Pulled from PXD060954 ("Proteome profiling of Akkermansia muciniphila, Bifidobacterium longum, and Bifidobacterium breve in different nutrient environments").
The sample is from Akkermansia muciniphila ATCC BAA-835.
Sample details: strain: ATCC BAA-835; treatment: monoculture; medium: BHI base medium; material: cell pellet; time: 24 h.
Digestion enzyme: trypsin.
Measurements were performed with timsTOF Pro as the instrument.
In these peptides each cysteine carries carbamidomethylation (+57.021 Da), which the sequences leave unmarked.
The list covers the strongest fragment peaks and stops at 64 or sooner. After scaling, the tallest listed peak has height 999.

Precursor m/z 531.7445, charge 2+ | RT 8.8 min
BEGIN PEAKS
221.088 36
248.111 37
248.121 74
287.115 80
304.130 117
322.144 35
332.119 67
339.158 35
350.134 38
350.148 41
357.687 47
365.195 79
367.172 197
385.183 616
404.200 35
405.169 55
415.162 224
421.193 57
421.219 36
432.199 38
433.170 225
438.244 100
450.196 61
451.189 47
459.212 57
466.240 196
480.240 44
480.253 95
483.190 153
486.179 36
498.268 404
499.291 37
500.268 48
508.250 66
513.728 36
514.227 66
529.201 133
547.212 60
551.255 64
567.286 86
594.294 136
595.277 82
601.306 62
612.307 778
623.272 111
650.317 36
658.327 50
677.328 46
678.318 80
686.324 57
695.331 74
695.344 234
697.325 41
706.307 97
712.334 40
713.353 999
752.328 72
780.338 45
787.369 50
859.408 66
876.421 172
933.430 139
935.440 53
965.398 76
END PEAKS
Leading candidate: EGYTNIHTQ
Assignment confidence: 99%
Molecular formula: C45H67N13O17; Monoisotopic mass: 1061.4778 Da; Cleavages seen: 7 of 8; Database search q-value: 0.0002; From protein: Glutamate decarboxylase (Amuc_0372, B2UN99); Observed mass: 1061.474 Da; Order not shown by the fragments: T8-Q9
Fragment assignments: 248.121 y2, 385.183 y3, 498.268 y4, 612.307 y5, 713.353 y6, 876.421 y7, 933.430 y8, 350.134 b3, 451.189 b4, 678.318 b6, 367.172 y3-H2O, 480.253 y4-H2O, 594.294 y5-H2O, 595.277 y5-NH3, 695.344 y6-H2O, 859.408 y7-NH3, 332.119 b3-H2O, 433.170 b4-H2O, 547.212 b5-H2O, 450.196 b8-NH3 2+, 322.144 a3, 650.317 a6, 365.195 NIH internal, 466.240 TNIH internal